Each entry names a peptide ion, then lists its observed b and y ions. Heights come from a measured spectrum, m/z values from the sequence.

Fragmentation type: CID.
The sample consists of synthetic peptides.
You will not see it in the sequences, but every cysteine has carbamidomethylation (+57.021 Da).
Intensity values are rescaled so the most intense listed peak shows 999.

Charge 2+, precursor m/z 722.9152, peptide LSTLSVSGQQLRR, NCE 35
[201.123,2] = b2
[302.171,119] = b3
[331.220,40] = y2
[379.225,89] = y6++
[415.255,52] = b4
[422.741,111] = y7++
[444.304,56] = y3
[472.275,160] = y8++
[502.287,91] = b5
[515.791,213] = y9++
[572.333,352] = y10++
[572.363,352] = y4
[601.356,165] = b6
[622.857,374] = y11++
[666.373,427] = y12++
[688.388,275] = b7
[700.421,979] = y5
[745.409,11] = b8
[757.443,145] = y6
[844.475,286] = y7
[873.468,41] = b9
[943.543,119] = y8
[1001.526,36] = b10
[1030.575,150] = y9
[1114.610,27] = b11
[1143.659,20] = y10
[1244.707,34] = y11
[1270.711,999] = b12
[1331.739,6] = y12

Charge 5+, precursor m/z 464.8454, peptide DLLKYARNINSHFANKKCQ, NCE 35
[147.076,42] = y1
[188.437,3] = y4+++
[218.105,5] = y3++
[226.451,31] = y5+++
[229.118,284] = b2
[250.131,4] = y6+++
[282.152,20] = y4++
[287.504,15] = b7+++
[299.153,20] = y7+++
[307.107,72] = y2
[317.184,13] = b5++
[325.519,17] = b8+++
[339.174,69] = y5++
[342.202,59] = b3
[344.840,120] = y8+++
[363.213,12] = b9+++
[373.850,128] = y9+++
[374.692,251] = y6++
[401.228,25] = b10+++
[411.865,30] = y10+++
[430.238,85] = b11+++
[430.753,107] = b7++
[435.202,202] = y3
[448.226,999] = y7++
[449.559,352] = y11+++
[470.297,77] = b4
[475.925,219] = b12+++
[487.574,190] = y12+++
[487.775,190] = b8++
[516.756,354] = y8++
[539.607,51] = y13+++
[544.317,430] = b9++
[560.272,161] = y9++
[563.286,264] = y14+++
[563.297,264] = y4
[586.641,182] = b15+++
[601.338,219] = b10++
[629.339,30] = b16+++
[633.361,35] = b5
[644.854,123] = b11++
[660.339,191] = y16+++
[677.340,90] = y5
[698.034,33] = y17+++
[704.398,95] = b6
[713.383,208] = b12++
[725.381,8] = b18+++
[730.857,21] = y12++
[735.729,3] = y18+++
[748.377,80] = y6
[786.918,8] = b13++
[822.436,14] = b14++
[844.426,13] = y14++
[860.499,28] = b7
[879.458,23] = b15++
[895.445,32] = y7
[925.958,5] = y15++
[943.505,8] = b16++
[974.542,7] = b8
[1007.553,1] = b17++
[1032.504,1] = y8
[1046.547,1] = y17++
[1087.568,3] = b18++
[1087.626,3] = b9
[1119.536,1] = y9
[1201.669,1] = b10
[1233.579,1] = y10
[1288.701,1] = b11

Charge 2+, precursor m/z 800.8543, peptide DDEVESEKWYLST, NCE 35
[231.061,2] = b2
[320.182,41] = y3
[360.104,55] = b3
[399.213,4] = y6++
[459.172,66] = b4
[483.245,49] = y4
[507.251,14] = y8++
[559.735,76] = b9++
[588.215,111] = b5
[621.306,24] = y10++
[641.267,99] = b10++
[669.324,95] = y5
[675.247,117] = b6
[697.809,429] = b11++
[741.325,999] = b12++
[743.341,418] = y12++
[804.289,19] = b7
[926.462,66] = y7
[932.384,73] = b8
[1013.494,103] = y8
[1118.464,112] = b9
[1142.536,94] = y9
[1241.605,36] = y10
[1281.527,226] = b10
[1370.647,4] = y11
[1394.611,436] = b11
[1481.643,8] = b12

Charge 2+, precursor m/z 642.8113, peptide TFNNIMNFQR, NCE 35
[249.123,80] = b2
[303.178,84] = y2
[348.168,23] = y5++
[363.166,37] = b3
[404.710,10] = y6++
[450.246,193] = y3
[477.209,103] = b4
[518.753,218] = y8++
[564.289,401] = y4
[590.293,343] = b5
[592.287,48] = y9++
[695.329,999] = y5
[721.334,87] = b6
[808.413,166] = y6
[835.377,39] = b7
[922.456,129] = y7
[982.445,34] = b8
[1036.499,292] = y8
[1110.504,51] = b9
[1183.568,3] = y9